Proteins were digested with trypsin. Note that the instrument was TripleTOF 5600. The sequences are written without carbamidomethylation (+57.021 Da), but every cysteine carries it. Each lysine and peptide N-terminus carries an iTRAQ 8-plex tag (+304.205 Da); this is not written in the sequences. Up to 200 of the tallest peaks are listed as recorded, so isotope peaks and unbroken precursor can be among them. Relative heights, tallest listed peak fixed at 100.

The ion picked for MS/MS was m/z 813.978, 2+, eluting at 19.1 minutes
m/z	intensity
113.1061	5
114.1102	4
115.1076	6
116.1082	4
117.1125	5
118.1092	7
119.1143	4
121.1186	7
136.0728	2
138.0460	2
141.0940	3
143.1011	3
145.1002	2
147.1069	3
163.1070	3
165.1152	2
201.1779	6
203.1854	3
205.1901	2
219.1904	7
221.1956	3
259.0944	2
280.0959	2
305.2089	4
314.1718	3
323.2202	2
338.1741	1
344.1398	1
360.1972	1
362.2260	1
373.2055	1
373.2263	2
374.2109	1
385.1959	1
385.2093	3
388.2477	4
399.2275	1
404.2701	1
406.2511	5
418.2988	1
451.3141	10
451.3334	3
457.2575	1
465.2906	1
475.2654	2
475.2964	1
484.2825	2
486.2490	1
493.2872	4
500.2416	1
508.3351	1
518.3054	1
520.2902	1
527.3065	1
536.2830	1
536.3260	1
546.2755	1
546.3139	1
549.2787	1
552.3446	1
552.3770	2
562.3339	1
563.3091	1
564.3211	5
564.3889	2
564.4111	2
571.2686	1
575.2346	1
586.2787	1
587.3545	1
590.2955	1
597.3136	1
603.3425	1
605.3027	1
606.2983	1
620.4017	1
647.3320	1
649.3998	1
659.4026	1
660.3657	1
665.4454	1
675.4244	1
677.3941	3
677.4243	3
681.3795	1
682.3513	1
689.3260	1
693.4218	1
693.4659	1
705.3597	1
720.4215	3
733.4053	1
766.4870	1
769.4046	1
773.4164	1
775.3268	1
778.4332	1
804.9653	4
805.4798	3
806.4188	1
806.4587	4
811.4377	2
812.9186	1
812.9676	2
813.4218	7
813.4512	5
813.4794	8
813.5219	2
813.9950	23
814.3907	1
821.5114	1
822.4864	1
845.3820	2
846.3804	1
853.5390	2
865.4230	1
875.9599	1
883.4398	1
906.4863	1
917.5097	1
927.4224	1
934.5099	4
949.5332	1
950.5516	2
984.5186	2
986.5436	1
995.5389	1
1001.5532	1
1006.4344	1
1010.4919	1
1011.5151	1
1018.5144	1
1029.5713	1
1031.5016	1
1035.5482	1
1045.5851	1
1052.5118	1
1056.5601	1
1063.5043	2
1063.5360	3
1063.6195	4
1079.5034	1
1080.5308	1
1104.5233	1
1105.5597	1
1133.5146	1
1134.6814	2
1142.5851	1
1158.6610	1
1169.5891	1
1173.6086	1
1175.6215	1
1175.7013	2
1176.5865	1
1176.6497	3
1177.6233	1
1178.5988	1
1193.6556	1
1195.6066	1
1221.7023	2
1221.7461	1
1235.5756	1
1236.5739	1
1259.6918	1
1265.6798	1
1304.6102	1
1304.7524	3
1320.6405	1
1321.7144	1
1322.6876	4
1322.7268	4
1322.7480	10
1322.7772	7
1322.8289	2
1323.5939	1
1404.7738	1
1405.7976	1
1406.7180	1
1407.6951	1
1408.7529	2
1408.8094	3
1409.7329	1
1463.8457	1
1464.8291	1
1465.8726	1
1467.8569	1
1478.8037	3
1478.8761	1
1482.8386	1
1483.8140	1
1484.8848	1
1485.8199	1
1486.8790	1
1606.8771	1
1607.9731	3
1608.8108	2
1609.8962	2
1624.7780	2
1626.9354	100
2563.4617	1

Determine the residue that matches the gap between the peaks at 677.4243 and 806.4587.
With a residue mass of 129.0426, glutamate (E) matches the gap of 129.0344.

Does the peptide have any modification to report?
Negative.

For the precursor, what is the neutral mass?
(m/z − 1.00728) × 2 = 1625.941 Da.

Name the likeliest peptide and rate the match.
TSALEQELK (confidence 99%)

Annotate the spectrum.
451.3141 = y1; 564.4111 = y2; 821.5114 = y4; 950.5516 = y5; 1063.6195 = y6; 1134.6814 = y7; 1221.7023 = y8; 493.2872 = b2; 564.3211 = b3; 677.4243 = b4; 806.4587 = b5; 934.5099 = b6; 1176.6497 = b8; 675.4244 = y3-H2O; 546.3139 = b3-H2O; 659.4026 = b4-H2O; 465.2906 = a2; 536.3260 = a3; 804.9653 = precursor-H2O++; 805.4798 = precursor-NH3++; 113.1061 = reporter; 114.1102 = reporter; 115.1076 = reporter; 116.1082 = reporter; 117.1125 = reporter; 118.1092 = reporter; 119.1143 = reporter; 121.1186 = reporter

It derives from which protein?
acetyl-CoA carboxytransferase (accA1, E6Y6R8), residues 554 to 562 (other genes whose proteins hold it: 1).

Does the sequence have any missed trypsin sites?
Missed sites: 0.

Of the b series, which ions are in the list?
b2, b3, b4, b5, b6 and b8.